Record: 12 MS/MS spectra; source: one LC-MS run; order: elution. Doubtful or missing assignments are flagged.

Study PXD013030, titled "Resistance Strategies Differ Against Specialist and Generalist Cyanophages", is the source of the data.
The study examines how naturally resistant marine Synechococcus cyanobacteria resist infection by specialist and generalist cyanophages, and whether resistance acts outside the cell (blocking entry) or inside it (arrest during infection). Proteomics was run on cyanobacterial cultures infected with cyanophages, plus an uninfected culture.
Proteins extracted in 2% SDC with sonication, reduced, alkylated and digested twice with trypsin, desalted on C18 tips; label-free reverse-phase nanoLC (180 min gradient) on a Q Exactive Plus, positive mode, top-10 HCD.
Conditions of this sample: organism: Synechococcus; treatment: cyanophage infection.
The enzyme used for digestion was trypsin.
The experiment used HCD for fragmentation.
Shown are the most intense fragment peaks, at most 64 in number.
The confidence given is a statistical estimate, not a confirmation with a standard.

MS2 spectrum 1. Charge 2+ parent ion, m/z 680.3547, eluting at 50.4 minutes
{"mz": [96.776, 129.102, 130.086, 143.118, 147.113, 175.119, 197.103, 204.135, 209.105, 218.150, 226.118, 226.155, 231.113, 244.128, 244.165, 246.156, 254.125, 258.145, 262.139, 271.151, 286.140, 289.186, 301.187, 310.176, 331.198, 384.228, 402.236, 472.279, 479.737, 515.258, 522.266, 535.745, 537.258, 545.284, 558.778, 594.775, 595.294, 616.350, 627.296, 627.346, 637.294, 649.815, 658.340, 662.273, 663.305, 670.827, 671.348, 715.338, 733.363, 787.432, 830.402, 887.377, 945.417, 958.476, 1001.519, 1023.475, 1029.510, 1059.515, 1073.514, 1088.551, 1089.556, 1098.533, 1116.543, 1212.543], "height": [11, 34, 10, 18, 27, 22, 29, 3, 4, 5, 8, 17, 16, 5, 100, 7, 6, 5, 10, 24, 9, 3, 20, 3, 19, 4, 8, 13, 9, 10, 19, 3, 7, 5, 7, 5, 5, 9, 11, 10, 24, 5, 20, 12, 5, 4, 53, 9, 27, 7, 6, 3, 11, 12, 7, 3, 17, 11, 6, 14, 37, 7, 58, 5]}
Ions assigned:
129.102,y1-18
130.086,y1-17
147.113,y1
226.118,PQ internal
226.155,y2-18
244.165,y2
254.125,b2-17
271.151,b2
331.198,y3
384.228,y4-18
402.236,y4
479.737,b8^2
515.258,b9^2
545.284,y10^2
558.778,b10^2
627.346,y6
671.348,prec-18^2
733.363,b6
958.476,b8
1001.519,a9
1029.510,b9
1088.551,a10
1089.556,y10
1098.533,b10-18
1116.543,b10
First choice: [Carbamidomethyl]-GRPYTTPQASPK 0.60

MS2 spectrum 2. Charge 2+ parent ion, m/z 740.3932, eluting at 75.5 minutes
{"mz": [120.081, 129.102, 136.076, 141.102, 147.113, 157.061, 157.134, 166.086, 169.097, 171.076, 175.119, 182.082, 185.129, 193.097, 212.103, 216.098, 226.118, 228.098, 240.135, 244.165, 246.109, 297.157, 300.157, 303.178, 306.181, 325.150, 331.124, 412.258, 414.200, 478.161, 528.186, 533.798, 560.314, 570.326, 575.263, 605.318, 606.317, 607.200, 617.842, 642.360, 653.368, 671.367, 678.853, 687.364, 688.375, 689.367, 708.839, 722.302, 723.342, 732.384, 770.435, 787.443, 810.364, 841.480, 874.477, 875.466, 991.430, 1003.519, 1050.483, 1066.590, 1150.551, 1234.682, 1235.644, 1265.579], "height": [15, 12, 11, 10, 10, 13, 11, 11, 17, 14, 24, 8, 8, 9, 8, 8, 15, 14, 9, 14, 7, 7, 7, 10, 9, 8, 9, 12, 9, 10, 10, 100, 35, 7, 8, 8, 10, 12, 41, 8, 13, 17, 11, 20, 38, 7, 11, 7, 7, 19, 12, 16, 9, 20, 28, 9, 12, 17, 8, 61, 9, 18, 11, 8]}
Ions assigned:
129.102,y1-18
141.102,AP-28 internal
147.113,y1
157.061,b2-18
169.097,AP internal
226.118,PQ internal
228.098,b3-18
240.135,APA internal
244.165,y2
246.109,b3
297.157,APQ internal
325.150,b4-18
412.258,y4
414.200,b5
533.798,y11^2
560.314,y12-18^2
570.326,y6
617.842,y13^2
653.368,y14^2
671.367,y7
770.435,y8
841.480,y9
1066.590,y11
1234.682,y13
First choice: SSAPAPQAVTSAPAPK 0.99

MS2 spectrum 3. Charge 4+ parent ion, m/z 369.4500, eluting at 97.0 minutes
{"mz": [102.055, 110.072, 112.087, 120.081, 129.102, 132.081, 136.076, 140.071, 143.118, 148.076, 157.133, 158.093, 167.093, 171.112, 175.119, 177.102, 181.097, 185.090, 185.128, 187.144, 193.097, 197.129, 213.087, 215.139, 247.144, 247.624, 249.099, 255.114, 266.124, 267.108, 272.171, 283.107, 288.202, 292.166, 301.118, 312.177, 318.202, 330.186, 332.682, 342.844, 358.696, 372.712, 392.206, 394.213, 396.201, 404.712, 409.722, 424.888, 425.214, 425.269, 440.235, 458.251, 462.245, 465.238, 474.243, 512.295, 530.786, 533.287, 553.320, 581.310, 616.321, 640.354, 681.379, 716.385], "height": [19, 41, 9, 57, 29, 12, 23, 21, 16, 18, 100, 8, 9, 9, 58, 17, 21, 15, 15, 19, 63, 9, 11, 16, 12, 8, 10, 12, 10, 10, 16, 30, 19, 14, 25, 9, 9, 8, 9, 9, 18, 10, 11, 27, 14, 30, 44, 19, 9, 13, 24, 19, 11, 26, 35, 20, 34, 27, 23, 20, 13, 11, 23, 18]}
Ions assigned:
102.055,E immonium
110.072,H immonium
112.087,R-17 immonium
157.133,a2
158.093,y1-17
175.119,y1
185.128,b2
332.682,y5-17^2
409.722,y6^2
440.235,y3
465.238,y7-18^2
474.243,y7^2
530.786,y8^2
553.320,y4
581.310,y9^2
681.379,y5
First choice: AIETLEHQLAH[Carbamidomethyl]R 0.50

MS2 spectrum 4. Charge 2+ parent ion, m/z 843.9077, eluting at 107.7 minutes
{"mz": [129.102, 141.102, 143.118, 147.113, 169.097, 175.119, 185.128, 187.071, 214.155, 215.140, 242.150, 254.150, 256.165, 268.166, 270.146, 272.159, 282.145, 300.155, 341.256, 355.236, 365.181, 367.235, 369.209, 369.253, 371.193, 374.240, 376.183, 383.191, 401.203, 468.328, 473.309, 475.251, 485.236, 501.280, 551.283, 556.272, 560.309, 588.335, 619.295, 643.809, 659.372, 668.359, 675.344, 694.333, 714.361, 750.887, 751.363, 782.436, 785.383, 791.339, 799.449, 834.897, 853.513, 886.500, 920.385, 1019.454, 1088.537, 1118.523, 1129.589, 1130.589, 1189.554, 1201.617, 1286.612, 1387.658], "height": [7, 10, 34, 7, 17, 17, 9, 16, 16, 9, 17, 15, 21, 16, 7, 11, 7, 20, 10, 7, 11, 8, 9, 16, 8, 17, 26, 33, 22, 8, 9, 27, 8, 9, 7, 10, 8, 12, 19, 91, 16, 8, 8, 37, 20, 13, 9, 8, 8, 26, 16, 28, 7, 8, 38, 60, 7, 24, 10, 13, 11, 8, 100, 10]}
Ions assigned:
141.102,PA-28 internal
169.097,PA internal
175.119,y1
187.071,b2
215.140,IT internal
268.166,PAV internal
270.146,TPA internal
272.159,a3
282.145,b3-18
300.155,b3
367.235,PAVV internal
383.191,b4-18
401.203,b4
551.283,b6-18
619.295,y4
643.809,y11^2
668.359,b7
694.333,y12^2
791.339,y6
834.897,prec-18^2
920.385,y7
1019.454,y8
1118.523,y9
1189.554,y10
1286.612,y11
1387.658,y12
First choice: EGITPAVVEGDSYH[Carbamidomethyl]R 0.70

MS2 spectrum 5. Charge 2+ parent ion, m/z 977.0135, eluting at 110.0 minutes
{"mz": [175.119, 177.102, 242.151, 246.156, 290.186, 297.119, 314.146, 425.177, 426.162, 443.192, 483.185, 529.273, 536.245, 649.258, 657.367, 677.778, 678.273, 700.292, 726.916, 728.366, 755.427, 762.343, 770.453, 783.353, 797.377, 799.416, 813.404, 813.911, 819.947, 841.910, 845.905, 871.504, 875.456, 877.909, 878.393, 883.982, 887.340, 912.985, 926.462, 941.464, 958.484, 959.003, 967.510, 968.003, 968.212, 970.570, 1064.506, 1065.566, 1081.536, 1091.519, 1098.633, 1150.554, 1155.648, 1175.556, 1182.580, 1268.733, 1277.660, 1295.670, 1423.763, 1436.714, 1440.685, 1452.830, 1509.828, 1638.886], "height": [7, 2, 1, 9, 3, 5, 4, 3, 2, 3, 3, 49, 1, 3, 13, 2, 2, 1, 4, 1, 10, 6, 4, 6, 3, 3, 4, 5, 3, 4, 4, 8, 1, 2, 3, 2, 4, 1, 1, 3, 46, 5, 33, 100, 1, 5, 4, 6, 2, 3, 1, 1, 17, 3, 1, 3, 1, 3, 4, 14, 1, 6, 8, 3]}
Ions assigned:
175.119,y1
246.156,y2
297.119,b3-17
314.146,b3
425.177,b4-18
426.162,b4-17
443.192,b4
483.185,b5-17
529.273,y5
657.367,y6
726.916,y14^2
755.427,y15^2
770.453,y7
797.377,b8
819.947,y16^2
871.504,y8
875.456,y17-17^2
883.982,y17^2
967.510,prec-18^2
968.003,prec-17^2
970.570,y9
1064.506,b11-17
1081.536,b11
1098.633,y10
1155.648,y11
1182.580,b12
1268.733,y12
1277.660,b13-18
1295.670,b13
1423.763,b14
1452.830,y14
1509.828,y15
1638.886,y16
First choice: QGQEGPSLGQVTLKPGEAR selected as M+1 0.99

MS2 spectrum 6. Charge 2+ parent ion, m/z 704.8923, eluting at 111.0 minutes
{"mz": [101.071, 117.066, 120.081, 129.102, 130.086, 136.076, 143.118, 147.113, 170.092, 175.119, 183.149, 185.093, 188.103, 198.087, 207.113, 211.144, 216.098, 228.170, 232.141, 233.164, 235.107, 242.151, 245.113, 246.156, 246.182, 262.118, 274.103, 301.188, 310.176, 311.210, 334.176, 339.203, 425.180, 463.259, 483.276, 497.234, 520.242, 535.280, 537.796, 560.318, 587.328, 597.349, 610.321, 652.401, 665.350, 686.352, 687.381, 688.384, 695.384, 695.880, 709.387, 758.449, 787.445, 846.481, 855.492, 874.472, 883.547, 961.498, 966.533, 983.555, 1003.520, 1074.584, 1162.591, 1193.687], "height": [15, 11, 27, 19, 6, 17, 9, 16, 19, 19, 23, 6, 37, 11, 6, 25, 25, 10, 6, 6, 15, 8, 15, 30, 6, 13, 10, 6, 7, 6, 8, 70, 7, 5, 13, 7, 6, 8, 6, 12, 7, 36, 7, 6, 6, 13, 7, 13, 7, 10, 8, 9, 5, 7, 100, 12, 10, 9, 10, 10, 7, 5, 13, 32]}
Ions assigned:
101.071,Q immonium
117.066,a1
129.102,y1-18
130.086,y1-17
147.113,y1
188.103,a2
198.087,b2-18
216.098,b2
228.170,y2-18
246.182,y2
339.203,PLQ internal
483.276,y9-18^2
497.234,PGENV internal
597.349,y11^2
610.321,PGENVI internal
695.880,prec-18^2
758.449,y7
855.492,y8
966.533,y9-17
983.555,y9
1193.687,y11
First choice: [Carbamidomethyl]-SAPLQPGENVIVK 0.65

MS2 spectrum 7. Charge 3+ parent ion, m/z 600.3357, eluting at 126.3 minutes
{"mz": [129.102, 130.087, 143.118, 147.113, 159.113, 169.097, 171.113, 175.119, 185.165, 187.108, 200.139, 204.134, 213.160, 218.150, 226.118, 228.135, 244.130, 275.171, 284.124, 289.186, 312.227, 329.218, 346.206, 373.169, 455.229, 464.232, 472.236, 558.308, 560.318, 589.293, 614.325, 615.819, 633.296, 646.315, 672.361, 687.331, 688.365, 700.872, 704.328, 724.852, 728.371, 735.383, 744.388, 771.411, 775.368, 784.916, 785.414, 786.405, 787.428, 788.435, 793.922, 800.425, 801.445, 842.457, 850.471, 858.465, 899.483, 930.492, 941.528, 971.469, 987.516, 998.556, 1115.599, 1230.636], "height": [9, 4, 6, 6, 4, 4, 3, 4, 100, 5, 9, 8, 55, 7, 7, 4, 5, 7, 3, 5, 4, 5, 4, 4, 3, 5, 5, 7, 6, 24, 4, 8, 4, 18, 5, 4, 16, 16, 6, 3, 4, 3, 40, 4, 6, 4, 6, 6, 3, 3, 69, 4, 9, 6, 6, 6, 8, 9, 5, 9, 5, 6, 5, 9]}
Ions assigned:
129.102,y1-18
130.087,y1-17
143.118,GI-28 internal
147.113,y1
159.113,VS-28 internal
169.097,VS-18 internal
171.113,GI internal
185.165,a2
187.108,VS internal
200.139,y2-18
213.160,b2
218.150,y2
226.118,VSG-18 internal
244.130,VSG internal
289.186,y3
312.227,b3
373.169,SGID internal
558.308,y10^2
589.293,y6
615.819,y11^2
672.361,y12^2
688.365,y7
700.872,y13^2
735.383,y14-18^2
744.388,y14^2
784.916,y15-18^2
785.414,y15-17^2
793.922,y15^2
801.445,y8
850.471,y16^2
930.492,y9
998.556,b9
1115.599,y10
1230.636,y11
First choice: VIVSGIDK[Carbamidomethyl]ELVGNEAAK 0.50; VIVSGIDKE[Carbamidomethyl]LVGNEAAK 0.20

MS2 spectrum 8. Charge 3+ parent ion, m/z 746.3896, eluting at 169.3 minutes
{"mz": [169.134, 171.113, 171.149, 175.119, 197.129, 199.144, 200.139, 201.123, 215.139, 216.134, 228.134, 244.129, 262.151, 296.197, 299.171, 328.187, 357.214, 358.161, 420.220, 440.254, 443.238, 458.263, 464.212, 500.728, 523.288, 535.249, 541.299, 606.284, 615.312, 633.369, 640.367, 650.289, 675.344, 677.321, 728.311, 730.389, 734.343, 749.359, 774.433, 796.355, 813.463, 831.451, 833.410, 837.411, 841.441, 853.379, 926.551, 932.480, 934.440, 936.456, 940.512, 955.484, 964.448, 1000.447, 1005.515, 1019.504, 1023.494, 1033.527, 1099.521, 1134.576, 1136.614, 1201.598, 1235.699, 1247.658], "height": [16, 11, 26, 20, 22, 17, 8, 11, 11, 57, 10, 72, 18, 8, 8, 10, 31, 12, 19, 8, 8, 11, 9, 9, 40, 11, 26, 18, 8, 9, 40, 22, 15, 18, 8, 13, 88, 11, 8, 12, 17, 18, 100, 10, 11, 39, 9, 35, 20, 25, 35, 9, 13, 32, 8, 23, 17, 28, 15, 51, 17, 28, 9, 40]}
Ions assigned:
171.149,a2
175.119,y1
199.144,b2
262.151,y2
328.187,b3
464.212,y4
650.289,y5
749.359,y6
934.440,y9
1019.504,y19^2
1201.598,y12
First choice: VVELSQEHLPGIGGAVWSDSR selected as M+1 0.90

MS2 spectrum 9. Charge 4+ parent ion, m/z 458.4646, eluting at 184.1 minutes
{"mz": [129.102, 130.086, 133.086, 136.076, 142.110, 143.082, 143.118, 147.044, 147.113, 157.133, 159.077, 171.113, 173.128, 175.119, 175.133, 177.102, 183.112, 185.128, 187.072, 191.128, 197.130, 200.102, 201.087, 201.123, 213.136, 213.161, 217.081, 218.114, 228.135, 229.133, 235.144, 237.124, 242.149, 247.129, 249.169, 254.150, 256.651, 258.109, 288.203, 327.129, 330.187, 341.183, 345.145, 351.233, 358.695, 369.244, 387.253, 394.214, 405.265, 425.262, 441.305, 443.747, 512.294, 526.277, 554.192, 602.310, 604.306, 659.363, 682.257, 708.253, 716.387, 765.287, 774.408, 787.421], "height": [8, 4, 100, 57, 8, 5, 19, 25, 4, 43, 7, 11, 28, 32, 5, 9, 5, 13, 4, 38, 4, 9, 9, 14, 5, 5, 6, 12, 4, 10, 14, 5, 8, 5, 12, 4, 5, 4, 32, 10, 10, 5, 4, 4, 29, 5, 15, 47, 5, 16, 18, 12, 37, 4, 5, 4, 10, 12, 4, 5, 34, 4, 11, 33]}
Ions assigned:
136.076,Y immonium
143.118,VA-28 internal
157.133,a2
159.077,GT internal
171.113,VA internal
173.128,LS-28 internal
175.119,y1
183.112,LS-18 internal
185.128,b2
201.123,LS internal
213.136,y3^2
228.135,VAG internal
254.150,b3-18
256.651,y4^2
288.203,y2
330.187,y5^2
358.695,y6^2
394.214,y7^2
425.262,y3
443.747,y8^2
512.294,y4
659.363,y5
716.387,y6
787.421,y7
First choice: ALSIDAGTYVAGFSHLR with an iron(III) ion in place of three protons (+52.911 Da); the site is not settled 0.90

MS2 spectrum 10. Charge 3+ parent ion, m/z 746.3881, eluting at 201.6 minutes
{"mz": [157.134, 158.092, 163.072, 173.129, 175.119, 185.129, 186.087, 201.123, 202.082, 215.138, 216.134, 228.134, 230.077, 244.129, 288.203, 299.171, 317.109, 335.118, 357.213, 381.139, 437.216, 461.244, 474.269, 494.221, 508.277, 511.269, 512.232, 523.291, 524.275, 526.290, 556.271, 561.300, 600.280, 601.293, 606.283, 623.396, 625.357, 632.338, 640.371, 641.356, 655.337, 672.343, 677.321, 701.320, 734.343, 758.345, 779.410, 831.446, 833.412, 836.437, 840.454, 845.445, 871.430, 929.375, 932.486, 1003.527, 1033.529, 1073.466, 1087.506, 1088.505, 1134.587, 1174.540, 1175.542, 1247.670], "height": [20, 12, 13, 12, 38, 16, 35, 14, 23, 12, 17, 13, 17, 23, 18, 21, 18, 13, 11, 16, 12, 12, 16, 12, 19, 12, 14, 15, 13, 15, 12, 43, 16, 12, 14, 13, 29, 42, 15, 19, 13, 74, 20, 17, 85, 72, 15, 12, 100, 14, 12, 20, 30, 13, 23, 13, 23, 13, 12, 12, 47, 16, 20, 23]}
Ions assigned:
163.072,y2
202.082,y3-18
317.109,y4-18
335.118,y4
381.139,b4-18
494.221,b5-18
511.269,b10^2
512.232,b5
836.437,b8
845.445,b18^2
1003.527,b10-18
First choice: EGPDLKPVQGLLGGAGAELVDGGS selected as M+1 0.90

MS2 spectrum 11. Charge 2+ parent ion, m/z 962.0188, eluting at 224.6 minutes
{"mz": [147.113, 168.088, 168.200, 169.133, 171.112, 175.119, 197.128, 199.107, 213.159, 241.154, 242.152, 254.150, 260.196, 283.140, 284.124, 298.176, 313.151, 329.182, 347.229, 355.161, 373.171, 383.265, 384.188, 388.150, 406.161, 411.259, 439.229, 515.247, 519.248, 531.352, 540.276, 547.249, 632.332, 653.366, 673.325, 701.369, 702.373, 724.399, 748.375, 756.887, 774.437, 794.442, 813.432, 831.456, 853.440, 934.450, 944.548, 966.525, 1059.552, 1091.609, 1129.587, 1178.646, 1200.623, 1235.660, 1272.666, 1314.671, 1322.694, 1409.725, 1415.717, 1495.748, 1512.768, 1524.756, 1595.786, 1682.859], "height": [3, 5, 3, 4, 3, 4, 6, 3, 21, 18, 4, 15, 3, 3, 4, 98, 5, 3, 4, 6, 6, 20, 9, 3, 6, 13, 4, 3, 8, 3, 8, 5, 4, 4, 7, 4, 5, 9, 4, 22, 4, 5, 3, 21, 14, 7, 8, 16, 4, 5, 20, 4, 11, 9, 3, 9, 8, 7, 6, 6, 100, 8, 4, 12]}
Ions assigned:
171.112,LG internal
175.119,y1
199.107,PT internal
213.159,a2
241.154,b2
298.176,b3
313.151,PTN internal
383.265,a4
384.188,PTNA internal
411.259,b4
439.229,y3
540.276,y4
547.249,PTNAY internal
653.366,y5
724.399,y6
748.375,y13-17^2
756.887,y13^2
794.442,b8
813.432,y14^2
853.440,y7
966.525,y8
1129.587,y9
1200.623,y10
1314.671,y11
1415.717,y12
1495.748,y13-17
1512.768,y13
1682.859,y15
First choice: [Delta:H(2)C(2)]-TLGLPTNAYIEALTYTR 0.85

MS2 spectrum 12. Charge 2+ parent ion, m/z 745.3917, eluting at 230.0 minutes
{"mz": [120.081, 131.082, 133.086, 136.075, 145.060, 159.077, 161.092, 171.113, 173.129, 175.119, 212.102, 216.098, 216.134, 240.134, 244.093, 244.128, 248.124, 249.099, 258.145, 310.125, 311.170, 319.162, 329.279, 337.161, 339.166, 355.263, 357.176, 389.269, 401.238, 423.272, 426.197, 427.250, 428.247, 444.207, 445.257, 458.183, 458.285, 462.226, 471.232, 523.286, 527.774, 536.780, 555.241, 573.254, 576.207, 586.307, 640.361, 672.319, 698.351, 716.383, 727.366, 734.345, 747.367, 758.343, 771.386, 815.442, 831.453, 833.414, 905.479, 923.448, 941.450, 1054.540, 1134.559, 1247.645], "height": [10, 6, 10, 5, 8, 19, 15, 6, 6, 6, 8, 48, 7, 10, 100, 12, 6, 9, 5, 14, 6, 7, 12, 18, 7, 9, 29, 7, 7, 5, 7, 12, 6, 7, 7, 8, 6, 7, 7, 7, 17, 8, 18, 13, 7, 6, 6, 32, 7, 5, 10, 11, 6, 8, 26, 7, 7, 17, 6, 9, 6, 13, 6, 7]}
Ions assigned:
131.082,AS-28 internal
145.060,a1
159.077,AS internal
161.092,y2
171.113,VA internal
216.098,a2
240.134,VAS-18 internal
244.093,b2
248.124,y3
258.145,VAS internal
319.162,y4
339.166,b3-18
357.176,b3
401.238,VSTL internal
426.197,b4-18
444.207,b4
555.241,b5-18
573.254,b5
672.319,b6
771.386,b7
941.450,b9-18
1054.540,b10-18
First choice: [Carbamidomethyl]-DAISEVVSTLVASAA 0.70